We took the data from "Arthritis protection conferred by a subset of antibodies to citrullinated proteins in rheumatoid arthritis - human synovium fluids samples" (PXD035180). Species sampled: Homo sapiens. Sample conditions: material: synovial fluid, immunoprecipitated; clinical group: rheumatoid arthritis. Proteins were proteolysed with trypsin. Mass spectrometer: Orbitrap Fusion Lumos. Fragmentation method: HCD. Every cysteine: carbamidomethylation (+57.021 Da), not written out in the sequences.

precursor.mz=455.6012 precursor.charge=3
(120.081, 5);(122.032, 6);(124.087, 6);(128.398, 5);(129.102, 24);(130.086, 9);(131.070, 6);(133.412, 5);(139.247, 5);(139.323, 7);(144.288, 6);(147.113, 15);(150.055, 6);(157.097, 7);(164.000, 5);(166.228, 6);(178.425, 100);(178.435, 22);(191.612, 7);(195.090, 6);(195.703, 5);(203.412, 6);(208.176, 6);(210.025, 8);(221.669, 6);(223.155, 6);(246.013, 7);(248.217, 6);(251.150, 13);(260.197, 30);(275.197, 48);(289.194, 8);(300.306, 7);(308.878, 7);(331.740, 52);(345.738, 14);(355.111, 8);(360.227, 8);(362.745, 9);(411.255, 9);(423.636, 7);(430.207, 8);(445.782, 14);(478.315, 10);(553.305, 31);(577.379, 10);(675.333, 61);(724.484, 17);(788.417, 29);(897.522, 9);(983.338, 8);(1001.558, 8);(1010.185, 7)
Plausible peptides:
* HLKVVLGDQDLK: 0.99
Mods: none
Precursor error: -0.4 ppm
Matched intensity: 35%
Bonds covered: 6 of 11
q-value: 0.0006
Source protein: Factor VII-activating protease (HABP2, Q14520)
Species: Homo sapiens
Neutral mass: 1363.782 Da
Peak assignments: 147.11 is y1, 260.20 is y2, 675.33 is y6, 788.42 is y7, 251.15 is b2, 478.32 is b4, 577.38 is b5, 289.19 is b5^2, 345.74 is b6^2, 553.31 is b10^2, 129.10 is y1-H2O, 130.09 is y1-NH3, 223.16 is a2